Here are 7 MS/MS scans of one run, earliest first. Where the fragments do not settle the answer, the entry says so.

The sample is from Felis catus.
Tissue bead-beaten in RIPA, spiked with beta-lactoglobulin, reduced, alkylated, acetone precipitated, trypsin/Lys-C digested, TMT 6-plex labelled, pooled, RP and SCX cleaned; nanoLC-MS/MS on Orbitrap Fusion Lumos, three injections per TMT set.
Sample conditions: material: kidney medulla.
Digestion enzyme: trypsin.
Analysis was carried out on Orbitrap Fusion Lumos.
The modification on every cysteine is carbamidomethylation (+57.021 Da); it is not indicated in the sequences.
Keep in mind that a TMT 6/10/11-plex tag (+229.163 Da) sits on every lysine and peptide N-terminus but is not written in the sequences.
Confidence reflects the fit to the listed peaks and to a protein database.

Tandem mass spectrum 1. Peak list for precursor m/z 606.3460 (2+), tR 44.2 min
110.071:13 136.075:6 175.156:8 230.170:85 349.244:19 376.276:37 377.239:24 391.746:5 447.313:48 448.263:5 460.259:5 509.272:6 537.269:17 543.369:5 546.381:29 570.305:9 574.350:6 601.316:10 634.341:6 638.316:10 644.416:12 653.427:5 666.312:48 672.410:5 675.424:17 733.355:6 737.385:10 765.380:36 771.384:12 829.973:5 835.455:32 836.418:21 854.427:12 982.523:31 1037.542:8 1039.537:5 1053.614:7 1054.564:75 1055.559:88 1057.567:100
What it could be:
* FPSM[Oxidation]GAK, probability 0.30
Precursor neutral mass: 1210.677 Da
Peaks accounted for: intact tag 230.170 | a1 349.244 | y1 376.276 | b1 377.239 | y2 447.313 | p-CH4SO^2 574.350 | y4-NH3 634.341 | a5 737.385 | b5 765.380 | y6 835.455 | b6 836.418

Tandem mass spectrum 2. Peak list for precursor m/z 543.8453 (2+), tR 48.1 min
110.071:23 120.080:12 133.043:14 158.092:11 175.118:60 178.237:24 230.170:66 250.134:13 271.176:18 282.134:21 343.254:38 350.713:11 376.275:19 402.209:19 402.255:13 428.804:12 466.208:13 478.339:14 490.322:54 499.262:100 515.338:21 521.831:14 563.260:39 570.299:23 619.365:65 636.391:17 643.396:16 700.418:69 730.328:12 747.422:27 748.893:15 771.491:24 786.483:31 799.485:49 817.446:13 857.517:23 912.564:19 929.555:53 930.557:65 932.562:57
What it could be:
* ATIQGVLR, probability 0.99
Precursor mass error: +0.1 ppm | Share of listed intensity explained: 33% | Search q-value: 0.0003 | Protein: AP-2 complex subunit alpha (AP2A1, A0ABI7ZEH1) | Precursor neutral mass: 1085.676 Da
Peaks accounted for: y1-NH3 158.092 | y1 175.118 | intact tag 230.170 | y2-NH3 271.176 | b2 402.255 | b3 515.338 | b4 643.396 | b5 700.418 | a6 771.491 | y7 786.483 | b6 799.485 | b7 912.564

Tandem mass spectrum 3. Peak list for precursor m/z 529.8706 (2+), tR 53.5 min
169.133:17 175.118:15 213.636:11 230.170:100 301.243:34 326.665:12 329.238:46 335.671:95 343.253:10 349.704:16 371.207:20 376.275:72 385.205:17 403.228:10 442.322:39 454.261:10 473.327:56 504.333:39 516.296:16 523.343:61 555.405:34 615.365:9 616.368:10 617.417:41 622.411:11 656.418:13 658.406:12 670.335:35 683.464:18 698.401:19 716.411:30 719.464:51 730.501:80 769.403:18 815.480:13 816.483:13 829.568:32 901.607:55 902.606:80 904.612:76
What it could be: no peptide assigned
Precursor neutral mass: 1057.727 Da

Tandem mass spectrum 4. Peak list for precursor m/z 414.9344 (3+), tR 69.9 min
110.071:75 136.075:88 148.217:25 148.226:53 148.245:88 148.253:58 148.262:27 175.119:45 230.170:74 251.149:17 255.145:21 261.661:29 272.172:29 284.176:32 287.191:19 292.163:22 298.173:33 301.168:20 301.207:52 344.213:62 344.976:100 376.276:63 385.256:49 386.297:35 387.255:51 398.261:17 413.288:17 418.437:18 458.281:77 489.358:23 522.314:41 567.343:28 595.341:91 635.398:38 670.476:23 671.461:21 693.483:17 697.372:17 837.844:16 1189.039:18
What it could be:
* ALPPLHLPR, probability 0.99
Precursor mass error: +0.2 ppm | Share of listed intensity explained: 30% | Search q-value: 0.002 | Protein: Vasorin (VASN, A0ABI7WIP7) | Precursor neutral mass: 1241.781 Da
Peaks accounted for: imm H 110.071 | y1 175.119 | intact tag 230.170 | y2-NH3 255.145 | y4^2 261.661 | y2 272.172 | b1 301.207 | y3 385.256 | a2 386.297 | y4 522.314 | y5 635.398

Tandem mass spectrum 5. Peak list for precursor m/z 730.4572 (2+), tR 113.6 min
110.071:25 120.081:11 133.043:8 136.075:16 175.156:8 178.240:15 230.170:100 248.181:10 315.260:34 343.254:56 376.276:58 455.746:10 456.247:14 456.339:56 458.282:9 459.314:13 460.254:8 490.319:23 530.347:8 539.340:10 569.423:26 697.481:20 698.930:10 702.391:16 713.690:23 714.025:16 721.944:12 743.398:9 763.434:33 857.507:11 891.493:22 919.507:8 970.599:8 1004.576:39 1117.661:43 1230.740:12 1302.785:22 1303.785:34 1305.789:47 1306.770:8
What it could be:
* IILQCLNK, probability 0.99
Precursor mass error: +0.0 ppm | Share of listed intensity explained: 60% | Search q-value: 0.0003 | Protein: NADH dehydrogenase [ubiquinone] iron-sulfur protein 2, mitochondrial (NDUFS2, A0ABI7XYQ6) | Precursor neutral mass: 1458.900 Da
Peaks accounted for: imm C(cam) 133.043 | intact tag 230.170 | a1 315.260 | b1 343.254 | y1 376.276 | b2 456.339 | y2 490.319 | b3 569.423 | b4 697.481 | p-NH3^2 721.944 | y4 763.434 | b5 857.507 | y5 891.493 | b6 970.599 | y6 1004.576 | y7 1117.661

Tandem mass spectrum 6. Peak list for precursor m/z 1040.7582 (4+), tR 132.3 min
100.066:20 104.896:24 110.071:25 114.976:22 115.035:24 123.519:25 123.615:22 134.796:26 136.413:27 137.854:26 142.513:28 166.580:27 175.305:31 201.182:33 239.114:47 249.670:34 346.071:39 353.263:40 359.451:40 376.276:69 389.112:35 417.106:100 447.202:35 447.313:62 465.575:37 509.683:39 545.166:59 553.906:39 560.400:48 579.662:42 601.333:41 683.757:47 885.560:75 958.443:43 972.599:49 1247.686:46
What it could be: unknown
Precursor neutral mass: 4159.004 Da

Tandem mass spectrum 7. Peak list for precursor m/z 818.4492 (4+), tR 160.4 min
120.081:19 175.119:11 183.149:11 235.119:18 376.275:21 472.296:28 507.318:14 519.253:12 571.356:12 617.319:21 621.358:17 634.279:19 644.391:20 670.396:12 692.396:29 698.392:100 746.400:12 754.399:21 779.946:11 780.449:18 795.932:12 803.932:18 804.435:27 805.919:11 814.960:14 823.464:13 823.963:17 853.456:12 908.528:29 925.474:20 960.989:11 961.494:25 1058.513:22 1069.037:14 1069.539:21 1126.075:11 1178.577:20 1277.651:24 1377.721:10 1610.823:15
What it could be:
* KEDITM[Oxidation]WEVNEAFSLVVLANMK, probability 0.90
Precursor mass error: +0.9 ppm | Share of listed intensity explained: 34% | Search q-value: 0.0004 | Protein: Acetyl-CoA acetyltransferase, mitochondrial (ACAT1, A0ABI7XE45) | Precursor neutral mass: 3269.768 Da
Peaks accounted for: imm F 120.081 | y1 376.275 | y2 507.318 | y3 621.358 | y4 692.396 | b8^2 754.399 | b9^2 803.932 | b9^2+i 804.435 | y13-H2O^2 823.963 | b11^2 925.474 | b12^2 960.989 | b14-H2O^2 1069.037 | b14-NH3^2 1069.539 | b15-NH3^2 1126.075